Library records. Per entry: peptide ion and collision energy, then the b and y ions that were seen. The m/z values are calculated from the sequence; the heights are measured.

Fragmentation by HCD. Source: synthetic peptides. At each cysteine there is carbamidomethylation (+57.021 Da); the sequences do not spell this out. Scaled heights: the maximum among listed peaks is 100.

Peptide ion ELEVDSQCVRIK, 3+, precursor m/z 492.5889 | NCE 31
503.261, 100 <y8^2> / 552.795, 59 <y9^2> / 445.747, 56 <y7^2>
617.316, 46 <y10^2> / 675.397, 35 <y5> / 416.298, 20 <y3>
1005.515, 16 <y8> / 515.366, 15 <y4> / 890.488, 14 <y7>
147.113, 10 <y1> / 803.456, 10 <y6> / 243.134, 9 <b2>
402.231, 7 <y6^2> / 260.197, 5 <y2> / 338.202, 3 <y5^2>
673.858, 3 <y11^2> / 372.177, 1 <b3>

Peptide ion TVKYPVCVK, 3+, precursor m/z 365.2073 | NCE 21
406.212, 100 <y3> / 447.249, 81 <y7^2> / 602.333, 59 <y5>
492.282, 48 <b4> / 765.396, 33 <y6> / 496.784, 29 <y8^2>
505.280, 28 <y4> / 295.171, 21 <b5^2> / 301.670, 20 <y5^2>
589.334, 18 <b5> / 201.123, 15 <b2> / 147.113, 13 <y1>
329.218, 10 <b3> / 136.075, 9 <imm. Y> / 246.181, 8 <y2>
203.610, 3 <y3^2> / 246.644, 3 <b4^2> / 383.202, 3 <y6^2>
688.403, 3 <b6> / 344.705, 2 <b6^2>

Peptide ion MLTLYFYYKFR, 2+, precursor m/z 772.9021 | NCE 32
1086.541, 100 <y7> / 923.477, 74 <y6> / 1300.672, 54 <y9>
346.180, 50 <b3> / 245.132, 46 <b2> / 776.409, 44 <y5>
1199.625, 29 <y8> / 613.346, 28 <y4> / 175.119, 27 <y1>
650.840, 15 <y9^2> / 322.187, 14 <y2> / 543.774, 14 <y7^2>
707.382, 13 <y10^2> / 622.327, 9 <b5>

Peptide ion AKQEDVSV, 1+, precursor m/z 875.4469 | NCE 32
671.336, 100 <b6> / 572.267, 99 <b5> / 328.198, 58 <b3>
200.139, 51 <b2> / 457.241, 44 <b4> / 758.368, 34 <b7>
676.315, 16 <y6> / 804.410, 11 <y7> / 205.118, 10 <y2>

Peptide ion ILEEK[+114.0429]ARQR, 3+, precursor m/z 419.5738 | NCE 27
515.773, 100 <y7^2> / 572.315, 91 <y8^2> / 451.252, 11 <y6^2>
227.175, 6 <b2> / 386.730, 4 <y5^2> / 175.119, 2 <y1>

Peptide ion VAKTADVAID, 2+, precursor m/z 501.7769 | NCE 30
756.425, 100 <b8> / 247.129, 35 <y2> / 586.320, 32 <b6>
685.388, 26 <b7> / 378.716, 11 <b8^2> / 134.045, 9 <y1>
343.198, 8 <b7^2> / 171.113, 6 <b2> / 471.293, 4 <b5>
832.441, 3 <y8> / 903.478, 3 <y9> / 299.208, 2 <b3>
318.166, 2 <y3> / 869.509, 2 <b9>

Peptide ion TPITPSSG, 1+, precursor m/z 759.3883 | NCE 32
413.239, 100 <b4> / 347.156, 91 <y4> / 448.204, 51 <y5>
312.192, 45 <b3> / 199.108, 29 <b2> / 250.103, 10 <y3>
658.341, 8 <y7>

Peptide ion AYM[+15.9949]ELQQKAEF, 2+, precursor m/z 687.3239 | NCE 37
166.086, 100 <y1> / 494.261, 92 <y4> / 235.108, 87 <b2>
382.143, 66 <b3> / 511.186, 65 <b4> / 624.270, 26 <b5>
622.320, 23 <y5> / 750.378, 16 <y6> / 863.462, 15 <y7>
992.505, 13 <y8> / 752.328, 12 <b6> / 295.129, 9 <y2>
880.387, 9 <b7> / 1079.519, 8 <b9> / 1139.540, 6 <y9>

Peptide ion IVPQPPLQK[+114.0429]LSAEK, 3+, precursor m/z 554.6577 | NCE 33
612.851, 100 <y10^2> / 1224.695, 38 <y10> / 213.160, 12 <b2>
434.225, 9 <y4> / 547.309, 9 <y5> / 564.325, 7 <y9^2>
725.407, 7 <y12^2> / 789.446, 7 <y6> / 1127.642, 7 <y9>
147.113, 5 <y1> / 276.155, 3 <y2> / 917.505, 3 <y7>
347.193, 2 <y3> / 395.227, 1 <y6^2> / 774.941, 1 <y13^2>
1030.589, 1 <y8>

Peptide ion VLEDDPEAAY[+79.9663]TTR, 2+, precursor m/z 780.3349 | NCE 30
988.414, 100 <y8> / 213.160, 33 <b2> / 494.710, 26 <y8^2>
762.318, 25 <y6> / 1218.467, 25 <y10> / 691.281, 21 <y5>
1347.510, 16 <y11> / 1103.441, 15 <y9> / 572.256, 11 <b5>
620.244, 10 <y4> / 891.361, 8 <y7> / 342.202, 6 <b3>
377.214, 5 <y3> / 457.229, 5 <b4> / 730.801, 5 <y12^2>
552.224, 4 <y9^2> / 175.119, 3 <y1> / 276.167, 2 <y2>
674.259, 2 <y11^2> / 1460.594, 2 <y12> / 869.389, 1 <b8>

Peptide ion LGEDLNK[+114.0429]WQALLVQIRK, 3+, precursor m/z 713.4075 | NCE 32
756.509, 100 <y6> / 643.425, 97 <y5> / 940.630, 92 <y8>
869.593, 69 <y7> / 544.357, 58 <y4> / 1068.689, 40 <y9>
1013.066, 34 <y16^2> / 805.978, 27 <y12^2> / 171.113, 25 <b2>
415.182, 23 <b4> / 884.447, 23 <b7> / 1254.768, 20 <y10>
635.315, 19 <b10^2> / 920.034, 18 <y14^2> / 748.957, 16 <y11^2>
862.520, 16 <y13^2> / 300.155, 14 <b3> / 416.298, 14 <y3>
1269.622, 13 <b10> / 1070.526, 12 <b8> / 303.214, 11 <y2>
378.758, 11 <y6^2> / 147.113, 8 <y1> / 528.266, 8 <b5>
599.796, 8 <b9^2> / 627.888, 8 <y10^2> / 642.309, 8 <b6>
984.555, 8 <y15^2> / 322.216, 7 <y5^2> / 435.300, 7 <y7^2>
470.819, 7 <y8^2> / 534.848, 5 <y9^2> / 1382.706, 5 <b11>
1198.585, 4 <b9> / 535.767, 3 <b8^2>

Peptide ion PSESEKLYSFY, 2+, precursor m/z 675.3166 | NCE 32
182.081, 100 <y1> / 329.150, 82 <y2> / 185.092, 71 <b2>
658.304, 41 <b6> / 530.209, 39 <b5> / 771.388, 37 <b7>
314.135, 33 <b3> / 1021.484, 25 <b9> / 934.452, 23 <b8>
1252.573, 21 <y10> / 401.167, 20 <b4> / 820.424, 18 <y6>
1036.499, 16 <y8> / 511.245, 11 <b9^2> / 1165.541, 10 <y9>
518.753, 9 <y8^2> / 1168.552, 9 <b10> / 416.182, 7 <y3>
584.780, 7 <b10^2> / 467.729, 6 <b8^2> / 949.467, 6 <y7>
386.198, 4 <b7^2> / 579.245, 4 <y4> / 692.329, 4 <y5>
329.656, 2 <b6^2>